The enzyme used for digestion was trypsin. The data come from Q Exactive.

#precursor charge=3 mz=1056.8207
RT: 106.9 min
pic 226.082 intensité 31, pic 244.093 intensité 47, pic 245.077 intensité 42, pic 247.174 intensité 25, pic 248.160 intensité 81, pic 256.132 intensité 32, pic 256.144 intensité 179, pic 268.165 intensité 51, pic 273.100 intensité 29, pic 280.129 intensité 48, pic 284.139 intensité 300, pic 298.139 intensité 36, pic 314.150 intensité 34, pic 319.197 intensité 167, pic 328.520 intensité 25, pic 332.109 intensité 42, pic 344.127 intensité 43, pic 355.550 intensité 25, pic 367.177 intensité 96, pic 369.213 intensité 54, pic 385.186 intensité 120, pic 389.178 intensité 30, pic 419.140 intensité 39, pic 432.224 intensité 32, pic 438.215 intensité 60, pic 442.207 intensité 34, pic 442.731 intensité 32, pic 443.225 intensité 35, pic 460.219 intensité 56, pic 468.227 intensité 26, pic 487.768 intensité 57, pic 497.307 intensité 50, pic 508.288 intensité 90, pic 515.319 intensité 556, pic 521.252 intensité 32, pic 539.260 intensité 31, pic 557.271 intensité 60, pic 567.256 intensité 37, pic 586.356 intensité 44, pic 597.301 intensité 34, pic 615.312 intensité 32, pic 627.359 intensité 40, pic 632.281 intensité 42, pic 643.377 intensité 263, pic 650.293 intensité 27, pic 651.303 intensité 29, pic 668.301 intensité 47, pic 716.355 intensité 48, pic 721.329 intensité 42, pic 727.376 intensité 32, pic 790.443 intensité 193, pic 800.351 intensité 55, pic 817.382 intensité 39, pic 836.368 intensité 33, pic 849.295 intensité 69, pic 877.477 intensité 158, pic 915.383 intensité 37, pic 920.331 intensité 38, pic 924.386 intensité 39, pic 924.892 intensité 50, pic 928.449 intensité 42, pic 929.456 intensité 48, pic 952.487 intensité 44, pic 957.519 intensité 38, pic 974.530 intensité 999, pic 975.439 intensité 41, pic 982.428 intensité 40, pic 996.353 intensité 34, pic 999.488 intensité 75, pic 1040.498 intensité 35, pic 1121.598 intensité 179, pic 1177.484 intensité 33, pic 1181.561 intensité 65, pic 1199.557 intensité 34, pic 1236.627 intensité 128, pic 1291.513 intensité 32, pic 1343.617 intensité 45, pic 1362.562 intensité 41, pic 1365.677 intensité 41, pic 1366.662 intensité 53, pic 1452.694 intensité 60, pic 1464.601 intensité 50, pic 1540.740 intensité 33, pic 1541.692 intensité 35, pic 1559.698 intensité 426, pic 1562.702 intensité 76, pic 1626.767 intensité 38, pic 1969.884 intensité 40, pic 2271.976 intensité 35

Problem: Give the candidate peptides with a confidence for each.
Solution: EAPWTTANEKAPDMSSSEDFPSFGAPVATK
Chance of being right: 99%

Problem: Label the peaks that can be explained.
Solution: 974.530 is y10 | 515.319 is y5 | 284.139 is int(PW) | 643.377 is y7 | 790.443 is y8 | 256.144 is int(PW-28) | 1121.598 is y11 | 319.197 is y3 | 877.477 is y9 | 1236.627 is y12 | 385.186 is int(PWT) | 367.177 is int(PWT-18) | 248.160 is y2 | 1181.561 is b11-18 | 1452.694 is y14 | 557.271 is int(PWTTA) | 487.768 is y10^2 | 460.219 is int(WTTA) | 369.213 is int(PVAT) | 268.165 is int(APV) | 497.307 is y5-18 | 280.129 is b3-18 | 244.093 is int(NE) | 668.301 is b6-18 | 586.356 is y6 | 344.127 is int(PDM) | 332.109 is int(SED) | 245.077 is int(ED) | 1365.677 is y13 | 1969.884 is y19 | 982.428 is b9-18 | 419.140 is int(SSED) | 1626.767 is y16 | 567.256 is b5-18 | 298.139 is b3 | 443.225 is int(ANEK) | 1199.557 is b11 | 226.082 is int(NE-18)

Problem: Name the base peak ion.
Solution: m/z 974.530 = y10; the last 10 residues (PSFGAPVATK), charge 1+.

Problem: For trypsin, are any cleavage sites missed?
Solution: 1; cleavage was missed after K10.

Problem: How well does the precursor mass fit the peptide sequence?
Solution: Since the calculated m/z is 1056.8204, the error works out to +0.3 ppm.

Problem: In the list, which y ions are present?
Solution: y2, y3, y5, y6, y7, y8, y9, y10, y11, y12, y13, y14, y16 and y19.